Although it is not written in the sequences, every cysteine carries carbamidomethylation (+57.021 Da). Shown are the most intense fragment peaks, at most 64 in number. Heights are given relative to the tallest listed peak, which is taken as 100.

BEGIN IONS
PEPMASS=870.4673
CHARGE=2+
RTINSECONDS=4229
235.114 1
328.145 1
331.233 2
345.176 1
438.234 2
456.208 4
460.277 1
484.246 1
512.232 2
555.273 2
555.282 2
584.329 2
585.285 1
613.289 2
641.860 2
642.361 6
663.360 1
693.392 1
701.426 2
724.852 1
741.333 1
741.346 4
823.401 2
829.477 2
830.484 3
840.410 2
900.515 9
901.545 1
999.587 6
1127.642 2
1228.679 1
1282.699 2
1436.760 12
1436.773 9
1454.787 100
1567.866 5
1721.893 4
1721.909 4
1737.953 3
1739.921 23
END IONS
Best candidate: DGLPETQVAQQLELAK [0.99]
Molecular formula: C75H126N20O27; Calculated mass: 1738.9101 Da; Order taken from the database: D1-G2, P4-E5, Q11-L12, L14-K16
Assignments: 331.233 (y3) | 460.277 (y4) | 701.426 (y6) | 829.477 (y7) | 900.515 (y8) | 999.587 (y9) | 1127.642 (y10) | 1228.679 (y11) | 1454.787 (y13) | 1567.866 (y14) | 512.232 (b5) | 613.289 (b6) | 741.346 (b7) | 840.410 (b8) | 1436.773 (y13-H2O) | 585.285 (a6) | 1739.921 (p) | 456.208 (PETQ internal) | 555.273 (PETQV internal)

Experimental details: The digestion used trypsin. Mass spectrometer: timsTOF HT.